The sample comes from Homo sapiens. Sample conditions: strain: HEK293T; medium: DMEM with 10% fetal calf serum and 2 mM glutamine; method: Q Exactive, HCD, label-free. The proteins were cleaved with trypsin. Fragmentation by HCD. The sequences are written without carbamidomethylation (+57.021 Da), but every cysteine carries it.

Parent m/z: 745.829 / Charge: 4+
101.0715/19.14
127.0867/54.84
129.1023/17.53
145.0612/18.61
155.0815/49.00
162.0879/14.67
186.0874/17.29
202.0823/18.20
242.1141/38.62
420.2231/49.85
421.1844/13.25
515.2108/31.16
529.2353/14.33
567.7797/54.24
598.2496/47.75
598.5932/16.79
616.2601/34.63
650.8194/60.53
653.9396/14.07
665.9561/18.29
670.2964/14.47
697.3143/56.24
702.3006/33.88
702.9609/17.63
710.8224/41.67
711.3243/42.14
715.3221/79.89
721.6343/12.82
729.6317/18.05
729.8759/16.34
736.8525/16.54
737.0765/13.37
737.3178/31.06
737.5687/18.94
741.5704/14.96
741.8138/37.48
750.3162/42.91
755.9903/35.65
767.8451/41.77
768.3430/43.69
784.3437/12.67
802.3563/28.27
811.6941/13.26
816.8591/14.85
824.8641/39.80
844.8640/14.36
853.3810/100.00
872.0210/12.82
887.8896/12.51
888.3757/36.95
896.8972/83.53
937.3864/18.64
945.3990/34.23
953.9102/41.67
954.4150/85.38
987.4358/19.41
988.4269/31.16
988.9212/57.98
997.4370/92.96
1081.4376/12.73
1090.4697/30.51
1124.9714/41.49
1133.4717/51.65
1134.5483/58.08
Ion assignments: {"y(15)^2": 853.3810, "y(18)^2": 997.4370, "y(17)^2 iso1": 954.4150, "y(16)^2": 896.8972, "b(8)": 715.3221, "y(9)": 1134.5483, "y(18)-17^2": 988.9212, "b(8)-18": 697.3143, "a(2)": 127.0867, "y(9)^2": 567.7797, "y(21)^2": 1133.4717, "y(3)": 420.2231, "b(2)": 155.0815, "b(7)-18": 598.2496, "y(13)^2 iso1": 768.3430, "y(12)^2 iso1": 711.3243, "y(13)^2": 767.8451, "y(12)^2": 710.8224, "y(17)^2": 953.9102, "y(21)-17^2": 1124.9714, "y(14)^2": 824.8641, "b(3)": 242.1141, "y(16)-17^2": 888.3757, "y(21)^3": 755.9903, "b(7)": 616.2601, "b(28)^3": 945.3990, "y(12)-17^2": 702.3006, "b(6)": 515.2108, "y(18)-18^2": 988.4269, "b(9)": 802.3563, "b(11)": 987.4358, "imm. Q": 101.0715, "internal SG": 145.0612, "internal SN": 202.0823, "y(1)-18": 129.1023, "internal GQ": 186.0874, "prec-17^4": 741.5704, "y(15)-17^2": 844.8640, "b(9)-18": 784.3437, "y(16)-18^2": 887.8896}
Best match: GPSGTDTVSGQSNSGNNGNN[Deamidated]GKEREDSWK
Conf.: 0.95
Formula: C117H182N40O52; Theoretical neutral mass: 2979.2827 Da; Explained intensity: 77%; Cleavages seen: 16 of 28; Source protein: Trinucleotide repeat-containing gene 6B protein (TNRC6B, Q9UPQ9); Residues: 430-458; Order not shown by the fragments: G1-P2, G4-D6, G10-Q11, G18-N20, G21-D26, S27-W28